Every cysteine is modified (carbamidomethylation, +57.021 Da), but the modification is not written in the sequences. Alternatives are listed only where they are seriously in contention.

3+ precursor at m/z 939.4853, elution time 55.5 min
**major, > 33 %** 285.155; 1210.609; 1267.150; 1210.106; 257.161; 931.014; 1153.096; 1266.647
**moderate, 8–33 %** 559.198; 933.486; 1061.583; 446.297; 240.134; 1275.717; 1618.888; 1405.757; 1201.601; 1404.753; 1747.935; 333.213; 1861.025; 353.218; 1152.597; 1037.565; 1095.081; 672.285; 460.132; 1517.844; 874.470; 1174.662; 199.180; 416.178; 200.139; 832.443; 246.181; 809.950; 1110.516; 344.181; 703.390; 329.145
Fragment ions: 246.18 (y2), 333.21 (y3), 446.30 (y4), 703.39 (y7), 832.44 (y8), 933.49 (y9), 1061.58 (y10), 1174.66 (y11), 1275.72 (y12), 1404.75 (y13), 1517.84 (y14), 1618.89 (y15), 809.95 (y15^2), 1747.94 (y16), 874.47 (y16^2), 1861.03 (y17), 931.01 (y17^2), 1037.57 (y19^2), 1095.08 (y20^2), 1152.60 (y21^2), 1210.11 (y22^2), 1266.65 (y23^2), 285.16 (b3), 1201.60 (y22-NH3^2), 257.16 (a3), 329.15 (DNV internal), 344.18 (IET internal), 460.13 (DDDN internal), 1153.10 (y21^2 M+1), 1210.61 (y22^2 M+1), 1267.15 (y23^2 M+1), 1405.76 (y13 M+1)
Likeliest peptide: GNILDDDNVIETLETLKTEAADISVK, high
Modifications: none
Theoretical neutral mass: 2815.4339 Da
Mass error: +0.1 ppm
Bond coverage: 19 of 25
Precursor neutral mass: 2815.434 Da
Residues the ladder does not order: G1-I3, N8-V9, A20-D22, V25-K26

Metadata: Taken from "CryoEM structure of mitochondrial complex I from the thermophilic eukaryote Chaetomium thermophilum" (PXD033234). The material is from Thermochaetoides thermophila. Experimental condition: material: purified mitochondrial complex I. Protease for the digest: trypsin. Instrument used: Orbitrap Fusion Lumos. Fragmentation used: HCD.